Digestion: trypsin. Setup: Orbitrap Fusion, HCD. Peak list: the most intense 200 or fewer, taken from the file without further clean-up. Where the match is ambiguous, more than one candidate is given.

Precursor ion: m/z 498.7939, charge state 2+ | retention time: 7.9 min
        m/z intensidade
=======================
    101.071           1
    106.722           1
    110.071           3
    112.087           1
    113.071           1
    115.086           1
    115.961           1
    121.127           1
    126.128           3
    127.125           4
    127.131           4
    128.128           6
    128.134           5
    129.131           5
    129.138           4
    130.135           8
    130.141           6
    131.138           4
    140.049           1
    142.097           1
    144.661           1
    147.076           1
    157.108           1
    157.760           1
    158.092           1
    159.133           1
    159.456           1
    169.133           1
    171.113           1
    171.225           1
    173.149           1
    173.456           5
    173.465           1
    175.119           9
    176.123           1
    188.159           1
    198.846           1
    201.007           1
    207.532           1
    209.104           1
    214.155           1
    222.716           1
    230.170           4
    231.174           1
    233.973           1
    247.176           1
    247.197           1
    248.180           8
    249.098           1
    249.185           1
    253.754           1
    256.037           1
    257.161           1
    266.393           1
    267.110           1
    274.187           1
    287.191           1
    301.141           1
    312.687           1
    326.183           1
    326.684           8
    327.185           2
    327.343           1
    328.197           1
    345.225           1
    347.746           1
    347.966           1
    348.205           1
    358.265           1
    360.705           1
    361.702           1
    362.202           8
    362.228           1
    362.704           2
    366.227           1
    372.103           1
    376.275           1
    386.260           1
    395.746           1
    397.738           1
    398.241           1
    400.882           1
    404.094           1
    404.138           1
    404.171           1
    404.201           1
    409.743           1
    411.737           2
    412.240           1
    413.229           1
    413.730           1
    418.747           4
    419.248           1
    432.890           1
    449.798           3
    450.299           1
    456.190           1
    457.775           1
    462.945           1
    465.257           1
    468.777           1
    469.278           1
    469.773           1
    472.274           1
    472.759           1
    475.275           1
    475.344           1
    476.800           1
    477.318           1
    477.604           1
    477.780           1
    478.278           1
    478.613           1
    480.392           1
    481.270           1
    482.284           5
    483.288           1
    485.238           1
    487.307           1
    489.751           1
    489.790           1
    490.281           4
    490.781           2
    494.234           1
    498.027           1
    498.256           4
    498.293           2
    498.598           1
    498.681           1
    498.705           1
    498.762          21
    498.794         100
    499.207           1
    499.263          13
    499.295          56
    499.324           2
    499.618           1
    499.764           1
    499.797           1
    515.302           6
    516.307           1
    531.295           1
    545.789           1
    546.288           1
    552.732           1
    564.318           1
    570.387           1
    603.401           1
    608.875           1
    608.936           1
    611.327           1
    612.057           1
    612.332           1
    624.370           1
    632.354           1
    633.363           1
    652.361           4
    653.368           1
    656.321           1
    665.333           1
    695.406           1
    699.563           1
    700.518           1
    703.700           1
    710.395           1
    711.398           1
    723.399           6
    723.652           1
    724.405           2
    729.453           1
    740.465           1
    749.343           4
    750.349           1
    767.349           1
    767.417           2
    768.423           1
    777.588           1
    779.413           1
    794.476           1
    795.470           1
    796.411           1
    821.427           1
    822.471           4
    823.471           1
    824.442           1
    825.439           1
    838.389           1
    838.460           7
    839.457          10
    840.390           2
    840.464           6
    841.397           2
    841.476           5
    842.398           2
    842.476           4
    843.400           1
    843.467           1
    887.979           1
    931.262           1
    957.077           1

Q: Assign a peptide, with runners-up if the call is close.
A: [+229.1629]-GVEHAVR [99%]

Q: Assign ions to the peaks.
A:
| m/z | ion |
|---|---|
| 110.071 | imm(H) |
| 112.087 | imm(R-NH3) |
| 126.128 | reporter |
| 127.125 | reporter |
| 127.131 | reporter |
| 128.128 | reporter |
| 128.134 | reporter |
| 129.131 | reporter |
| 129.138 | reporter |
| 130.135 | reporter |
| 130.141 | reporter |
| 131.138 | reporter |
| 157.108 | y1-H2O |
| 158.092 | y1-NH3 |
| 171.113 | internal-AV |
| 175.119 | y1 |
| 176.123 | y1 isotope |
| 209.104 | internal-HA |
| 230.170 | whole tag |
| 231.174 | whole tag isotope |
| 249.098 | internal-EH-H2O |
| 257.161 | y2-NH3 |
| 267.110 | internal-EH |
| 274.187 | y2 |
| 287.191 | b1 |
| 326.684 | b4^2 |
| 327.185 | b4^2 isotope |
| 328.197 | y3-NH3 |
| 345.225 | y3 |
| 358.265 | a2 |
| 362.202 | b5^2 |
| 362.704 | b5^2 isotope |
| 386.260 | b2 |
| 411.737 | b6^2 |
| 412.240 | b6^2 isotope |
| 465.257 | y4-NH3 |
| 482.284 | y4 |
| 483.288 | y4 isotope |
| 487.307 | a3 |
| 489.790 | prec-H2O^2 |
| 490.281 | prec-NH3^2 |
| 490.781 | prec-NH3^2 isotope |
| 498.794 | prec^2 |
| 499.295 | prec^2 isotope |
| 515.302 | b3 |
| 516.307 | b3 isotope |
| 611.327 | y5 |
| 612.332 | y5 isotope |
| 624.370 | a4 |
| 652.361 | b4 |
| 653.368 | b4 isotope |
| 695.406 | a5 |
| 710.395 | y6 |
| 711.398 | y6 isotope |
| 723.399 | b5 |
| 724.405 | b5 isotope |
| 794.476 | a6 |
| 822.471 | b6 |
| 823.471 | b6 isotope |

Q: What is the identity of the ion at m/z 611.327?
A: The signal at m/z 611.327 corresponds to y5, namely the last 5 residues (EHAVR), charge 1+.

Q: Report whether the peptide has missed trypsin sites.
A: No.

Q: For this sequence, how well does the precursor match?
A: Error +1.7 ppm vs. calculated m/z 498.7930.